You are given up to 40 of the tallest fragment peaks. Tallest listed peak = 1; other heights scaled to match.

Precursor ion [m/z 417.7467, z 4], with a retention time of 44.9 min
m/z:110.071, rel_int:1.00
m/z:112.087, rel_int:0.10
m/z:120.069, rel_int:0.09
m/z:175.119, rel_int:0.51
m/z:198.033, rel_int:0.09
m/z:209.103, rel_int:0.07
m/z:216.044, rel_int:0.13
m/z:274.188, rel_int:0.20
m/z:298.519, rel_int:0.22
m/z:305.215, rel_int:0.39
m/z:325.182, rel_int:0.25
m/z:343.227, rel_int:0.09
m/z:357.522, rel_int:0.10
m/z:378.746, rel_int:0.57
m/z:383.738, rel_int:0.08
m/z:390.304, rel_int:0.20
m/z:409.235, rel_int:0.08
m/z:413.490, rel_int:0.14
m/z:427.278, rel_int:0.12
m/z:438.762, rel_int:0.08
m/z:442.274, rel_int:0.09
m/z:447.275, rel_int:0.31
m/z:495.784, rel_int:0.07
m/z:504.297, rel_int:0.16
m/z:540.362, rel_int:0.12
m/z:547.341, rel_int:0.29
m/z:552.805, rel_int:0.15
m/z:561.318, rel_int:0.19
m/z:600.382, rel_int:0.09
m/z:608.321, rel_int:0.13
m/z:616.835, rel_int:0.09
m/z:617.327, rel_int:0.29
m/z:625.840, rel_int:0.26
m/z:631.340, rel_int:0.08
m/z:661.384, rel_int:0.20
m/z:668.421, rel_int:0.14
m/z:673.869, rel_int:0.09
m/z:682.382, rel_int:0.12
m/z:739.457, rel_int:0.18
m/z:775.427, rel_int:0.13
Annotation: 175.119 is y1+; 343.227 is y5++; 378.746 is y6++; 447.275 is y7++; 298.519 is y7+++; 504.297 is y8++; 561.318 is y9++; 625.840 is y10++; 547.341 is b2+; 661.384 is b3+; 775.427 is b4+; 427.278 is y3-NH3+; 540.362 is y4-NH3+; 668.421 is y5-NH3+; 739.457 is y6-NH3+; 438.762 is y7-NH3++; 495.784 is y8-NH3++; 552.805 is y9-NH3++; 616.835 is y10-H2O++; 617.327 is y10-NH3++; 390.304 is a1+; 413.490 is parent-NH3++++; 209.103 is int HA; 110.071 is immonium H; 112.087 is immonium R-NH3; 305.215 is whole tag
Best hit: [+304.2071]-LENNHAQLLRR (confidence 99%)
Theoretical neutral mass: 1666.9552 Da | Precursor mass error: +1.5 ppm | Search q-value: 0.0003 | Protein: Caveolae-associated protein 2 (Cavin2, Q63918) | Neutral mass: 1666.958 Da

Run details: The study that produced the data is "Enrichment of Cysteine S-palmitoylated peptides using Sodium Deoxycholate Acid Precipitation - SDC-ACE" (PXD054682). Organisms in this study: Acyrthosiphon pisum and Mus musculus. Sample details: material: tissue membrane protein fraction (pooled TMT mix of six tissues); tmt channels: kidney, heart, brain, liver, brown adipose tissue, white adipose tissue (2 replicates each), tissue mixture; extract: SDC-ACE enriched de-palmitoylated peptides; method: TMTpro labelling, high pH RP fractionation, Orbitrap Exploris 480, HCD; fraction: high pH fraction 05. Digestion was done with trypsin. Fragmented by HCD.